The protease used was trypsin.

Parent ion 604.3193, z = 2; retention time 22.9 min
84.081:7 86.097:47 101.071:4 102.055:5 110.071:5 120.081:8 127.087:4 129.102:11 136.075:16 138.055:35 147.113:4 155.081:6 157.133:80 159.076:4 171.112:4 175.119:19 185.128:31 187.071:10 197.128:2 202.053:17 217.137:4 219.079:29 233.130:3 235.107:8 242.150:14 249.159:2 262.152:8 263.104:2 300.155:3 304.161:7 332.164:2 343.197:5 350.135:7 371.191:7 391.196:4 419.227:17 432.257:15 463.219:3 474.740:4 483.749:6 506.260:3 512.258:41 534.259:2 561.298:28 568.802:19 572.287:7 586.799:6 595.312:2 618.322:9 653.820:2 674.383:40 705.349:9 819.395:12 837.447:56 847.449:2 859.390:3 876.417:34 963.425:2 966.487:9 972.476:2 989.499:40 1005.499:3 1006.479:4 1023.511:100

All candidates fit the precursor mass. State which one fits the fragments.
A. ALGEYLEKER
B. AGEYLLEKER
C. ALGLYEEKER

A.

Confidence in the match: 0.99
Explained peaks:
84.081	imm K-17
86.097	imm L/I
102.055	imm E
136.075	imm Y
157.133	a2
159.076	int. GE-28
171.112	int. LG
175.119	y1
185.128	b2
187.071	int. GE
242.150	b3
300.155	int. LGE
304.161	y2
343.197	a4
350.135	int. GEY
371.191	b4
419.227	y6(2+)
432.257	y3
463.219	int. LGEY
474.740	y7-18(2+)
483.749	y7(2+)
506.260	a5
512.258	y8(2+)
534.259	b5
561.298	y4
568.802	y9(2+)
595.312	precursor-18(2+)
674.383	y5
837.447	y6
966.487	y7
1005.499	y8-18
1006.479	y8-17
1023.511	y8
Probably mixed in: AM[+15.9949]LGNSNLESR [z=2] - b2 219.079, y2 262.152, b3 332.164, y3 391.196, y5 618.322, y6 705.349, y7 819.395, y8 876.417, y9 989.499